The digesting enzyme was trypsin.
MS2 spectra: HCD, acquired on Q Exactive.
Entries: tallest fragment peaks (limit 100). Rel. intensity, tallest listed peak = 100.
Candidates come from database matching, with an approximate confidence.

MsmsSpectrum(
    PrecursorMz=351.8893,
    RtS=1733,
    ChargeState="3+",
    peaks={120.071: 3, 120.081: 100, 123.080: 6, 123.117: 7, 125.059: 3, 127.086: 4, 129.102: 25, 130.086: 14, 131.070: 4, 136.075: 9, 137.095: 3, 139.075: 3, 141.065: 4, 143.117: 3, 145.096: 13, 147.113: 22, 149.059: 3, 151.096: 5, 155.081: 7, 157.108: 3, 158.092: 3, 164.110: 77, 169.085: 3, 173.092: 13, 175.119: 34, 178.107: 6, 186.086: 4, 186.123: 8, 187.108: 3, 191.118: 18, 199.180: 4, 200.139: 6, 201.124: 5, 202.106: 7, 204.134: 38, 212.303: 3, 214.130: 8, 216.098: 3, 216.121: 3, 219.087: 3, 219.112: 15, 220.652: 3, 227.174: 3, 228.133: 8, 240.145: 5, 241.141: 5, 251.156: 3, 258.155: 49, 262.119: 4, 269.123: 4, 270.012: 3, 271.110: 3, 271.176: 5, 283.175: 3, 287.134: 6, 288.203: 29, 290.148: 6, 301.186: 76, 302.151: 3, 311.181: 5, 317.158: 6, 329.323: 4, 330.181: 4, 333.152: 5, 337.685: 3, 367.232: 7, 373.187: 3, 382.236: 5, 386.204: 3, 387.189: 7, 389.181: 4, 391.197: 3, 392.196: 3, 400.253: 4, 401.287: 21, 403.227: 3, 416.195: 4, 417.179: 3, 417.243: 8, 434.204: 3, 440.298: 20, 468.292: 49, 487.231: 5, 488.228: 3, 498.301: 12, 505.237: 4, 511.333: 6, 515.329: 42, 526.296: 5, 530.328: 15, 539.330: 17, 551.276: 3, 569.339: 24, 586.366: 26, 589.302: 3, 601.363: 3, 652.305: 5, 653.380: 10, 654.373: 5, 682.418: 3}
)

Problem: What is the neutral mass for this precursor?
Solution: Mass (neutral) 1052.646 Da, computed as (m/z − 1.00728) × 3.

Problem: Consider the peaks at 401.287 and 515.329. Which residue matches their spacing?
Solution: The spacing comes out at 114.042. That corresponds to asparagine (N), residue mass 114.043.

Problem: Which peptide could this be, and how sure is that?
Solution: RTPLANLIR
Match probability: 99%

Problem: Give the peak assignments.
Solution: 175.119 is y1 | 288.203 is y2 | 401.287 is y3 | 515.329 is y4 | 586.366 is y5 | 258.155 is b2 | 178.107 is b3^2+ | 468.292 is b4 | 539.330 is b5 | 157.108 is y1-H2O | 158.092 is y1-NH3 | 271.176 is y2-NH3 | 498.301 is y4-NH3 | 569.339 is y5-NH3 | 682.418 is y6-NH3 | 240.145 is b2-H2O | 440.298 is a4 | 511.333 is a5

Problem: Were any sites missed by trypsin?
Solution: Missed cleavage count: 1; located after R1.

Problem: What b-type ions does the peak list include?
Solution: b2, b3, b4 and b5.